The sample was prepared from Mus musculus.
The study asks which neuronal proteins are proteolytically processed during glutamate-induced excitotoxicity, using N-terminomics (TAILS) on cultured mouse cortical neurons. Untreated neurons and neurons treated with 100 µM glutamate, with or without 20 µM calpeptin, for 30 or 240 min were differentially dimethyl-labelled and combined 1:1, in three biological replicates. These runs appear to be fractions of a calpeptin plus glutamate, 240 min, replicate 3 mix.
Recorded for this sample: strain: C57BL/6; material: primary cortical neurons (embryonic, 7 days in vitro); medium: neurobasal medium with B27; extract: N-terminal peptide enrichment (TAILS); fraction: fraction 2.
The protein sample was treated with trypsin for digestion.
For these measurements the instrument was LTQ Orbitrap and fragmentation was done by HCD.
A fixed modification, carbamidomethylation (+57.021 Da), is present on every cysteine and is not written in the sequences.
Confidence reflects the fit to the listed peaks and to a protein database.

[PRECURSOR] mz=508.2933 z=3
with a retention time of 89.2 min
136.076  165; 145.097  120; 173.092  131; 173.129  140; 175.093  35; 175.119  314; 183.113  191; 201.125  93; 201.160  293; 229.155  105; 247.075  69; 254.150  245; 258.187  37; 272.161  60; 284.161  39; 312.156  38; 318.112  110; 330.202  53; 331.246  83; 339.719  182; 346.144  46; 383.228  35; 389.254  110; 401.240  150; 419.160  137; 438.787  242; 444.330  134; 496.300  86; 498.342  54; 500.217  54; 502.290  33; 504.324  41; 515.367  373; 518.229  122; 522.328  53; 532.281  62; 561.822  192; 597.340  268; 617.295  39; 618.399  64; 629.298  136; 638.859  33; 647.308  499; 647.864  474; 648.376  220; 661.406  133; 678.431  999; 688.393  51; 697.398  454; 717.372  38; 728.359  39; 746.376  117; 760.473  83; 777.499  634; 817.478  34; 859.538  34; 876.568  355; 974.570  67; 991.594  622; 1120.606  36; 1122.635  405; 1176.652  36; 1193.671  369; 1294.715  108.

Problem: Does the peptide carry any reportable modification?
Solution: Yes, report dimethylation on the N-terminus and dimethylation on K12.

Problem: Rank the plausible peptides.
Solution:
#1 [Dimethyl]-TVTAMDVVYALK[Dimethyl]R, probability 90%

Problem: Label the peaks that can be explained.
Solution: 175.119 [y1], 331.246 [y2], 444.330 [y3], 515.367 [y4], 258.187 [y4^2+], 678.431 [y5], 339.719 [y5^2+], 777.499 [y6], 389.254 [y6^2+], 876.568 [y7], 438.787 [y7^2+], 991.594 [y8], 496.300 [y8^2+], 1122.635 [y9], 561.822 [y9^2+], 1193.671 [y10], 597.340 [y10^2+], 1294.715 [y11], 647.864 [y11^2+], 697.398 [y12^2+], 229.155 [b2], 330.202 [b3], 401.240 [b4], 532.281 [b5], 647.308 [b6], 746.376 [b7], 498.342 [y4-NH3], 661.406 [y5-NH3], 760.473 [y6-NH3], 859.538 [y7-NH3], 974.570 [y8-NH3], 1176.652 [y10-NH3], 638.859 [y11-H2O^2+], 688.393 [y12-H2O^2+], 383.228 [b4-H2O], 629.298 [b6-H2O], 728.359 [b7-H2O], 201.160 [a2], 502.290 [parent-H2O^3+], 145.097 [internal TA-CO], 173.092 [internal TA], 173.129 [internal VT-CO], 183.113 [internal VT-H2O], 201.125 [internal VT], 247.075 [internal MD], 254.150 [internal VTA-H2O], 272.161 [internal VTA], 318.112 [internal AMD], 346.144 [internal MDV], 419.160 [internal TAMD], 136.076 [immonium Y]

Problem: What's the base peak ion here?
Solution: At m/z 678.431: y5, corresponding to the last 5 residues (YALKR), charge 1+.